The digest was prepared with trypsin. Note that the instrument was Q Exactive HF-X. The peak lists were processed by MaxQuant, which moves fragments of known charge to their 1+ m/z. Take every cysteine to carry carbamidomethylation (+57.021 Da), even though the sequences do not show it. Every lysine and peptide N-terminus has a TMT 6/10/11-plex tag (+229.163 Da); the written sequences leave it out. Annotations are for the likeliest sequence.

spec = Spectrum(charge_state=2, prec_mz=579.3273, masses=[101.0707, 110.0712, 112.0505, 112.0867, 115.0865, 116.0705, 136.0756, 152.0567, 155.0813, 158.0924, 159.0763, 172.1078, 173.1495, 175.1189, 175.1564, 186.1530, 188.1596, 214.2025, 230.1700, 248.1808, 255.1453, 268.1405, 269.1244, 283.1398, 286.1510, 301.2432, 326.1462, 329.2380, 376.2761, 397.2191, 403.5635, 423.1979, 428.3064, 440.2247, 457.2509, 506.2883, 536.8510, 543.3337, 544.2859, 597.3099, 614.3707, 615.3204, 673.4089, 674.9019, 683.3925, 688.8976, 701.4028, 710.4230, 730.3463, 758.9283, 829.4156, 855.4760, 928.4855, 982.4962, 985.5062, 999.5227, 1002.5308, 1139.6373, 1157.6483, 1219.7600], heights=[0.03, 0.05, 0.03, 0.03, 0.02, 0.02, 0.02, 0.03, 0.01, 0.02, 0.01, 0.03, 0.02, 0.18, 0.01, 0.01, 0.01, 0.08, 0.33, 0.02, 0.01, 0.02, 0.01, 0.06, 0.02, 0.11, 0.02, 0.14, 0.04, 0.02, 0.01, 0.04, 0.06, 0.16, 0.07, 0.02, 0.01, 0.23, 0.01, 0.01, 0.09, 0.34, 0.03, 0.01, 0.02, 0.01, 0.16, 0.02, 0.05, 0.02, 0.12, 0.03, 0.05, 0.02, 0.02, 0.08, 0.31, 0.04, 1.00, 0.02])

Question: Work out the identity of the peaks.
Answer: 175.1189 is y1 +R, 457.2509 is y4 +PGQ, 544.2859 is y5 +S, 615.3204 is y6 +A, 730.3463 is y7 +D, 829.4156 is y8 +V, 329.2380 is b1 +V, 428.3064 is b2 +V, 543.3337 is b3 +D, 614.3707 is b4 +A, 701.4028 is b5 +S, 855.4760 is b7 +PG, 158.0924 is y1-NH3, 286.1510 is y2-NH3, 440.2247 is y4-NH3, 597.3099 is y6-H2O, 683.3925 is b5-H2O, 301.2432 is a1, 673.4089 is a5, 1157.6483 is precursor, 155.0813 is int PG, 159.0763 is int AS, 283.1398 is int PGQ, 101.0707 is immonium Q, 112.0867 is immonium R-NH3, 230.1700 is whole tag

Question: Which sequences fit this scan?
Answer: VVDASPGQR, confident, 99%

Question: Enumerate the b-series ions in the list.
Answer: b1, b2, b3, b4, b5 and b7.